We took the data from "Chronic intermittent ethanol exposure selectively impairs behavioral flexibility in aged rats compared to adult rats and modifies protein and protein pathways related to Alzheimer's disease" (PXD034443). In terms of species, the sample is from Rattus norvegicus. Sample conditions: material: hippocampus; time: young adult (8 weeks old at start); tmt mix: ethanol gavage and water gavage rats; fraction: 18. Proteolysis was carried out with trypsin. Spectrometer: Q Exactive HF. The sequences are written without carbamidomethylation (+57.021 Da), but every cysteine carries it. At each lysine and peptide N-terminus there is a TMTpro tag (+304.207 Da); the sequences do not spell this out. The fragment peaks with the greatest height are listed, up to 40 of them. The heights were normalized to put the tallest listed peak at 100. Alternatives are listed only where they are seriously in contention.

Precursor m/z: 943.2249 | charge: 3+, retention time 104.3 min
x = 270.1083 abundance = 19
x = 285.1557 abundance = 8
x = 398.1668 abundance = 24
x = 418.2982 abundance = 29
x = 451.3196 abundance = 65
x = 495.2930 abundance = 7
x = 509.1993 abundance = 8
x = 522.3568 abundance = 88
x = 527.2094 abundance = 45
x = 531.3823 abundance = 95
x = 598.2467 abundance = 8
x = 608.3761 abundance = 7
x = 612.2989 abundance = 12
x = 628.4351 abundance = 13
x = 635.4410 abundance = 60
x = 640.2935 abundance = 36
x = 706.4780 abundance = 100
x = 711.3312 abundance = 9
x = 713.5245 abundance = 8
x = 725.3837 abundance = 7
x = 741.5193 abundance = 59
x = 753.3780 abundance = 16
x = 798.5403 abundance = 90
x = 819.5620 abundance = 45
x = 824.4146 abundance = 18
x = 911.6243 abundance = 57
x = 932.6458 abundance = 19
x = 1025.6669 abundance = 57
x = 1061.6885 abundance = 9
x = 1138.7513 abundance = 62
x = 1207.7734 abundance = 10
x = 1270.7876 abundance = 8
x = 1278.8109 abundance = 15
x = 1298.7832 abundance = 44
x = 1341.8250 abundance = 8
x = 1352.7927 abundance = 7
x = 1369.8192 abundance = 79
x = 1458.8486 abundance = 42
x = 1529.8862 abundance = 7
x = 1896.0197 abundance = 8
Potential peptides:
#1 LLPIGLNICAPGDQELIALAK (99%)
PTMs: only the fixed ones
Chemical formula: C116[13C]14H221N27[15N]4O35S
Theoretical neutral mass: 2826.6538 Da
Error: -0.3 ppm
Explained intensity: 92%
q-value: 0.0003
Organism: Rattus norvegicus
Observed mass: 2826.653 Da
Stretches of unproven order: P11-Q14
Marked peaks: internal PGD 270.1083, internal GLN 285.1557, internal PGDQ 398.1668, b1 418.2982, y1 451.3196, internal PIGLN 495.2930, y2 522.3568, internal PGDQE 527.2094, b2 531.3823, internal PIGLNI 608.3761, b3 628.4351, y3 635.4410, internal PGDQEL 640.2935, y4 706.4780, a4 713.5245, b4 741.5193, b5 798.5403, y5 819.5620, b6 911.6243, y6 932.6458, b7 1025.6669, y7 1061.6885, b8 1138.7513, a9 1270.7876, b9 1298.7832, a10 1341.8250, b10-NH3 1352.7927, b10 1369.8192, y11 1458.8486, y12 1529.8862, b15 1896.0197